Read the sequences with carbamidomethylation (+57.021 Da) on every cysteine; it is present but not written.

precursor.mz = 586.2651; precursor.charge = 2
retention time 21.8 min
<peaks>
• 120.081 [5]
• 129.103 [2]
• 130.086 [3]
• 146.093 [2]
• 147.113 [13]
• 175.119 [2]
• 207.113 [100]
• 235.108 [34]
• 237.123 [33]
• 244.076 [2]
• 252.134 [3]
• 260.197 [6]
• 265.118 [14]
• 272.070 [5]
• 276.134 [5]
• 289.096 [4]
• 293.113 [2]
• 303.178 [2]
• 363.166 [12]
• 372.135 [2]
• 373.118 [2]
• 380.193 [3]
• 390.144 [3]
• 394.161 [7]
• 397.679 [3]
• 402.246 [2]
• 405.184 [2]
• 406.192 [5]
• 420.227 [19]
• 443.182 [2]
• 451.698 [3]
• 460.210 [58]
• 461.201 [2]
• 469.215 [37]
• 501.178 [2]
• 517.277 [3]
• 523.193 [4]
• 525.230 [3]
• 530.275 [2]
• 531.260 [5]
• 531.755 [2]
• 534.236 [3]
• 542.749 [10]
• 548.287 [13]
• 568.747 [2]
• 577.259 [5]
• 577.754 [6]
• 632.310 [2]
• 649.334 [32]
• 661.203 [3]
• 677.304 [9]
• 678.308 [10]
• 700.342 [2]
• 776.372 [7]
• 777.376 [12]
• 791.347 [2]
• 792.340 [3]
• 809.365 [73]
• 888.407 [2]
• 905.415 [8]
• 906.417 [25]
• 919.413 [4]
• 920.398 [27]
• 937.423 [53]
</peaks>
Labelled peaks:
| m/z | ion |
|---|---|
| 147.113 | y1 +K |
| 260.197 | y2 +L |
| 420.227 | y3 +C |
| 548.287 | y4 +Q |
| 649.334 | y5 +T |
| 809.365 | y6 +C |
| 405.184 | y6^2+ |
| 937.423 | y7 +Q |
| 469.215 | y7^2+ |
| 542.749 | y8^2+ +F |
| 235.108 | b2 +SF |
| 363.166 | b3 +Q |
| 523.193 | b4 +C |
| 129.103 | y1-18 |
| 130.086 | y1-17 |
| 530.275 | y4-18 |
| 531.260 | y4-17 |
| 632.310 | y5-17 |
| 791.347 | y6-18 |
| 792.340 | y6-17 |
| 919.413 | y7-18 |
| 920.398 | y7-17 |
| 460.210 | y7-18^2+ |
| 534.236 | y8-17^2+ |
| 207.113 | a2 |
| 577.259 | p-18^2+ |
| 577.754 | p-17^2+ |
| 276.134 | FQ internal |
| 289.096 | QC internal |
| 372.135 | QCT-18 internal |
| 390.144 | QCT internal |
| 120.081 | imm F |
Peptide: SFQCTQCLK
Assignment confidence: confident, 99%
Chemical formula: C48H78N14O16S2
Calculated mass: 1170.5162 Da
Share of listed intensity explained: 75%
Looks chimeric with: TYEVCDVQR (2+, m/z 585.27): y1 175.119, b2 265.118, y2 303.178, b3 394.161, y3 402.246, y4 517.277, y5 677.304, y6 776.372, y7 905.415

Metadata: Sample details: run type: standard. The technique used to fragment the peptides was HCD. These are synthetic peptides, not a digest.